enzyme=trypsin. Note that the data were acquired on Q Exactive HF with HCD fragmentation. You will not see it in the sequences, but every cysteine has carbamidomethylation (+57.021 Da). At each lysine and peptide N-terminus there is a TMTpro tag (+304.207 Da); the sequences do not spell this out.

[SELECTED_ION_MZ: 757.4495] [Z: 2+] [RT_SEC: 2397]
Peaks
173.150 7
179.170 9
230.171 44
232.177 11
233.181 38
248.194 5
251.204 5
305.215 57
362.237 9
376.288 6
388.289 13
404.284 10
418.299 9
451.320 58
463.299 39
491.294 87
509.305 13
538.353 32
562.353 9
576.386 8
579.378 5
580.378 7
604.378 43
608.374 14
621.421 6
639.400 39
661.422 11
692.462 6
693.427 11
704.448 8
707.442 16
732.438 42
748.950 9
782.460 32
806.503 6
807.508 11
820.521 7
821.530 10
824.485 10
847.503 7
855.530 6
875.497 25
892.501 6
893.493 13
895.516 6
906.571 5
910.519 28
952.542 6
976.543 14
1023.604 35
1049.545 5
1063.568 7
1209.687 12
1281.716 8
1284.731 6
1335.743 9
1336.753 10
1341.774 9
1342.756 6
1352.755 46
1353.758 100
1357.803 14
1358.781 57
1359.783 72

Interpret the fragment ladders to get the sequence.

The precursor's neutral mass is 1512.884 Da, given m/z 757.4495 and charge 2+.

For the y series, read from the C-terminus and start from water plus a proton (19.018):
y1 451.320: +432.302 = K(+304.21)
y2 538.353: +87.033 = S
y3 639.400: +101.047 = T
y4 782.460: +143.060 = E(+14.02)
y5 910.519: +128.059 = Q
y6 1023.604: +113.085 = L/I
From the end of the y ladder to the whole peptide (MH+): 490.29 = W with the terminal +304.21

With a proton (1.007) as the starting point, the b ladder from the N-terminus reads:
b1 491.294: +490.287 = W with the terminal +304.21
b2 604.378: +113.084 = L/I
b3 732.438: +128.060 = Q
b4 875.497: +143.059 = E(+14.02)
b5 976.543: +101.046 = T
b6 1063.568: +87.025 = S
Remainder from the last b ion to MH+ minus water: 432.31 = K(+304.21)

Calculated mass 1512.880 Da; matched peptide WLQE[+14.0157]TSK. Caveat: nothing in these steps tells L from I.

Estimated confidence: 90%
Ion assignments: 305.215 is tag ion, 451.320 is y1, 463.299 is a1, 491.294 is b1, 538.353 is y2, 576.386 is a2, 604.378 is b2, 639.400 is y3, 704.448 is a3, 732.438 is b3, 782.460 is y4, 847.503 is a4, 875.497 is b4, 892.501 is y5-H2O, 893.493 is y5-NH3, 910.519 is y5, 976.543 is b5, 1023.604 is y6, 1063.568 is b6